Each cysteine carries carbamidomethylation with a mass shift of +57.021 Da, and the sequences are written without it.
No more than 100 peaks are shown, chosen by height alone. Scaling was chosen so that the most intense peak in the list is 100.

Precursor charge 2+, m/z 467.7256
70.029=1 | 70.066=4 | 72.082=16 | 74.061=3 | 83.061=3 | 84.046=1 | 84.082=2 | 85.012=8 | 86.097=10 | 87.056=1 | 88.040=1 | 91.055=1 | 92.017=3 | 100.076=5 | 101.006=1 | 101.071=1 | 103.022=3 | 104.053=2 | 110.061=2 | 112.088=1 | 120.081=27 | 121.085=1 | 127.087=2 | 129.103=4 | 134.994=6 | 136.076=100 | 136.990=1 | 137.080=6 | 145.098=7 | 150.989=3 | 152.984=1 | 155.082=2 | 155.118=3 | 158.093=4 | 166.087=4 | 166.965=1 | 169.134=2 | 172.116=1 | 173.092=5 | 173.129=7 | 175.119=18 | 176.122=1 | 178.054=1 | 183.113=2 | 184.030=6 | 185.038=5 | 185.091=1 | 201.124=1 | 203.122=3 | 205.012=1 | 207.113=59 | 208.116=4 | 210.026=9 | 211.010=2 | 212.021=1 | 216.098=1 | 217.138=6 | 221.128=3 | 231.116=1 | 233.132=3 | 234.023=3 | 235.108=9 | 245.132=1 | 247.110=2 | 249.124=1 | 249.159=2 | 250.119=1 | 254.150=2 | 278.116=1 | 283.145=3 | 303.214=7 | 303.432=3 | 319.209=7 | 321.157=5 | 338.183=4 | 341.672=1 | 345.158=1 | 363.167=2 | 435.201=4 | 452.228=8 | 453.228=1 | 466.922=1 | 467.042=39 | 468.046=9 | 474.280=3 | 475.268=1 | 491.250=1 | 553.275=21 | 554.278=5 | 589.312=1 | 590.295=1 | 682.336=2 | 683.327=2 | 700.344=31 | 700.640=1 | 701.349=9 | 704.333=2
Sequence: AYFTNYR
Estimated probability: 0.98
Molecular formula: C44H59N11O12
Theoretical neutral mass: 933.4345 Da
Intensity explained: 58%
Backbone bonds with an ion: 5 of 6
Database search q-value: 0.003
Measured neutral mass: 933.437 Da
Specificity: one end was not made by the enzyme
Residues whose order the peaks leave open: A1-Y2
Labelled peaks:
mz,ion
74.061,immonium T
87.056,immonium N
112.088,immonium R-NH3
120.081,immonium F
121.085,immonium F M+1
136.076,immonium Y
137.080,immonium Y M+1
158.093,y1-NH3
175.119,y1
176.122,y1 M+1
207.113,a2
208.116,a2 M+1
216.098,int(TN)
221.128,int(FT-CO)
231.116,int(FT-H2O)
235.108,b2
249.124,int(FT)
250.119,int(NY-CO)
278.116,int(NY)
321.157,y2-NH3
338.183,y2
341.672,y5-H2O++
345.158,int(FTN-H2O)
363.167,int(FTN)
435.201,y3-NH3
452.228,y3
453.228,y3 M+1
553.275,y4
554.278,y4 M+1
682.336,y5-H2O
700.344,y5
701.349,y5 M+1

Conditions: The digesting enzyme was trypsin. Setup: Q Exactive HF, HCD.